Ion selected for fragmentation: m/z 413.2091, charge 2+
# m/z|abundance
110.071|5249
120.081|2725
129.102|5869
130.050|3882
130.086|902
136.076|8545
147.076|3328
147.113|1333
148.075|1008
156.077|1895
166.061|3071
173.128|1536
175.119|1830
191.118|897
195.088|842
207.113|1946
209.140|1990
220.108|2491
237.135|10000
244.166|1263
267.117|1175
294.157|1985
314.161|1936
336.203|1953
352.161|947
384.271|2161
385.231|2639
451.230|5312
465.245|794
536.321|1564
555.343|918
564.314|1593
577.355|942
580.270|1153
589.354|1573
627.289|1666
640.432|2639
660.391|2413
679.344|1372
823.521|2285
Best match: VHVDIDQ
Probability: 95%
Modifications: none
Elemental formula: C35H56N10O13
Error: +1.0 ppm
Share of listed intensity explained: 39%
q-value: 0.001
Order taken from the database: V1-H2
Explained peaks:
H immonium 110.07
y1-NH3 130.05
y1 147.08
a2 209.14
b2 237.14
b3 336.20
int(HVD) 352.16
b4 451.23
int(HVDI) 465.25
a5 536.32
b5 564.31
b6 679.34

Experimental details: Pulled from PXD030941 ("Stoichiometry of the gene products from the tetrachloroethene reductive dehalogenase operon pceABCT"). Proteins were proteolysed with trypsin. Mass spectrometer: Orbitrap Exploris 480.